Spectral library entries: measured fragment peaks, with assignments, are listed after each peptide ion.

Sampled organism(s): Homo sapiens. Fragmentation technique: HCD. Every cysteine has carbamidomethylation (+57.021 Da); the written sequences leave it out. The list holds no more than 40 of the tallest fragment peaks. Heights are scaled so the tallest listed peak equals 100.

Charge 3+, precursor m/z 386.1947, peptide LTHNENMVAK
102.055=17 <imm E>
104.053=31 <imm M>
110.071=100 <imm H>
129.102=54 <y1-H2O>
130.086=41 <y1-NH3>
133.127=17
136.075=12
137.116=18
147.112=57 <y1>
159.112=9 <y3++>
167.092=8
181.139=10
185.127=19
190.052=28
195.087=19
200.139=16 <y2-H2O>
218.149=68 <y2>
222.086=9
239.113=44 <int. TH>
252.107=11 <int. HN>
296.167=10
314.168=15
317.217=35 <y3>
352.197=8 <b3>
354.229=17
427.253=20
448.259=17 <y4>
471.724=14 <y8++>
482.196=8 <int. THNE>
502.244=8
513.736=19 <y9-NH3++>
522.249=21 <y9++>
540.337=12
582.403=19
595.280=13 <b5>
654.377=11
709.325=14 <b6>
727.284=9
788.355=14 <y7-NH3>
805.385=20 <y7>
Probability: 99%

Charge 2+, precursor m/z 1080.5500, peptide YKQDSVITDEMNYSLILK
112.182=8
117.657=7
129.095=9
129.103=94 <y1-H2O>
132.371=9
136.076=11 <imm Y>
147.114=16 <y1>
171.077=19
260.197=22 <y2>
272.169=15
292.165=49 <b2>
327.510=14
353.147=16
361.426=14
373.281=18 <y3>
382.173=17
420.227=31 <b3>
469.203=16
535.248=46 <b4>
540.282=18
546.924=14
721.358=52 <b6>
820.371=16
834.443=61 <b7>
925.976=21 <y16-H2O++>
955.490=21
981.555=24 <y8>
981.745=16
1072.039=66 <p-NH3++>
1326.656=77 <y11>
1439.729=100 <y12>
1440.751=60
1625.833=19 <y14>
2166.732=20
Probability: 99%

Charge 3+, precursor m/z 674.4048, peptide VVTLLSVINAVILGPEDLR
169.085=6
171.149=22 <a2>
175.119=7 <y1>
187.143=7 <int. TL-CO>
199.144=16 <b2>
199.180=5 <int. LL-CO>
201.123=4 <int. VT>
210.024=5
215.140=5 <int. TL>
227.175=5 <int. LL>
228.134=4 <int. IN>
282.181=9 <b3-H2O>
288.202=38 <y2>
300.192=9 <b3>
315.166=10 <y5++>
395.264=9 <b4-H2O>
398.239=5 <int. VINA>
413.276=9 <b4>
427.291=5 <int. VTLL>
488.369=8
526.358=7 <b5>
563.361=5
566.327=4
581.372=5
595.377=5 <b6-H2O>
629.324=33 <y5>
657.480=9
686.345=100 <y6>
694.448=12 <b7-H2O>
712.457=5 <b7>
799.429=52 <y7>
812.488=7
903.486=5
912.513=39 <y8>
939.588=4 <b9>
992.614=5 <b10-H2O>
1010.622=20 <b10>
1011.600=16
1196.658=7 <y11>
1309.752=4 <y12>
Probability: 99%